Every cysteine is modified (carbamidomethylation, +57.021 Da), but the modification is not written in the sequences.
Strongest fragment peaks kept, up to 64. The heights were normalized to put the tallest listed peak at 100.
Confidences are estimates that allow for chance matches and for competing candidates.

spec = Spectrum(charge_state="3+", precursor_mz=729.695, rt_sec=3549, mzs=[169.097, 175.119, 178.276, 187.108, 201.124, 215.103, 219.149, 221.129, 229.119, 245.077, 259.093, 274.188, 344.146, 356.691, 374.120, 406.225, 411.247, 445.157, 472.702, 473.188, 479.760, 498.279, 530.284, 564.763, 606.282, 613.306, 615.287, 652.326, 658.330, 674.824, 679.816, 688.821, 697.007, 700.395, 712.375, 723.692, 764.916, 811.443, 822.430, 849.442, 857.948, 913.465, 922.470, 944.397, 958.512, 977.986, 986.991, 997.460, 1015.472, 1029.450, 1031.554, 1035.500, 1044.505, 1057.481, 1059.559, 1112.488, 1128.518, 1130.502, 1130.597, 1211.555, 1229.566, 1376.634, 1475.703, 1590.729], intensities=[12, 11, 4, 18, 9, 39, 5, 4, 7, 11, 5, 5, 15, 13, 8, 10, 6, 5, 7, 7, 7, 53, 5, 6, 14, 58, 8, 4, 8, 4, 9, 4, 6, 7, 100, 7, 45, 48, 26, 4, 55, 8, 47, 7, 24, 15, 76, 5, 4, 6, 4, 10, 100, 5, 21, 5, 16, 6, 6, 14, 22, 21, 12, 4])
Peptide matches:
* VDEEADERLATFVVDSHVR | confident
PTMs: none
Theoretical neutral mass: 2186.0604 Da
Protein: DNA replication licensing factor MCM2 (MCM2, P29469)
Location: 687-705
Organism: Saccharomyces cerevisiae
Peptide ends: one end was not made by the enzyme
Order not fixed by the main ion series: none
Peak identities: y1 = 175.119, a2 = 187.108, b2 = 215.103, int DE = 245.077, int EE = 259.093, y2 = 274.188, b3 = 344.146, y6^2+ = 356.691, int DEE = 374.120, y7^2+ = 406.225, y3 = 411.247, int DEEA = 445.157, b8^2+ = 472.702, b4 = 473.188, y8^2+ = 479.760, y4 = 498.279, y9^2+ = 530.284, b10^2+ = 564.763, b11-H2O^2+ = 606.282, y5 = 613.306, b11^2+ = 615.287, y17^3+ = 658.330, b12-H2O^2+ = 679.816, b12^2+ = 688.821, y12^2+ = 700.395, y6 = 712.375, precursor-H2O^3+ = 723.692, y13^2+ = 764.916, y7 = 811.443, y14^2+ = 822.430, y15-NH3^2+ = 849.442, y15^2+ = 857.948, y16-H2O^2+ = 913.465, y16^2+ = 922.470, b8 = 944.397, y8 = 958.512, y17-H2O^2+ = 977.986, y17^2+ = 986.991, y18-H2O^2+ = 1035.500, y18^2+ = 1044.505, b9 = 1057.481, y9 = 1059.559, b10 = 1128.518, y10 = 1130.597, b11-H2O = 1211.555, b11 = 1229.566, b12 = 1376.634, b13 = 1475.703

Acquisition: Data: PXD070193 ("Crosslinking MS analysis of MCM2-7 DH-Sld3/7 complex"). The sample material stems from Saccharomyces cerevisiae. The sample: run type: fraction series; material: purified MCM2-7 double hexamer-Sld3/Sld7 protein complex; treatment: BS3 crosslinking; dose: 5 mM BS3; extract: tryptic peptides, size exclusion enriched crosslinked peptides; fraction: SEC fraction 7. The peptides come from proteins digested with trypsin. MS instrument: Orbitrap Fusion Lumos.